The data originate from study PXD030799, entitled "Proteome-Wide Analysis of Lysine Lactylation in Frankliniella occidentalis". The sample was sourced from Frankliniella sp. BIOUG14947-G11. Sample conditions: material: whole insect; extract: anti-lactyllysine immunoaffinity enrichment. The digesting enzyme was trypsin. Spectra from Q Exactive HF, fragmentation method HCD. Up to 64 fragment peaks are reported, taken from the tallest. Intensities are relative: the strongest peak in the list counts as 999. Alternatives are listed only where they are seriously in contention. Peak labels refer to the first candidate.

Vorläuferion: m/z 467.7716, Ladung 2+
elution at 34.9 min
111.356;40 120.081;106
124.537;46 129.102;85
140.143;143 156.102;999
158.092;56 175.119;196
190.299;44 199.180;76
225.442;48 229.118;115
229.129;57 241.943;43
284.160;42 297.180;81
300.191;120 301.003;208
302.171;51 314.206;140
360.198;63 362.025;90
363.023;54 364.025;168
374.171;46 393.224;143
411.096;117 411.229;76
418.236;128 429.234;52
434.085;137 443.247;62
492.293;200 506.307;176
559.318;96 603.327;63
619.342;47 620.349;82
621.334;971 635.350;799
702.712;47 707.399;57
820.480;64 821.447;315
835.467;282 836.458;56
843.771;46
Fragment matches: 120.081: imm. F; 158.092: y1-NH3; 175.119: y1; 229.129: y2-NH3; 300.191: b2; 418.236: y6^2; 429.234: b3; 506.307: y4; 635.350: y5; 835.467: y6
Assignment: VK(+72.02)EFLAR, 0.90
Chemical formula: C43H71N11O12; Theoretical neutral mass: 933.5284 Da; Mass error: +0.3 ppm; Share of listed intensity explained: 28%; Backbone bonds with an ion: 4 of 6; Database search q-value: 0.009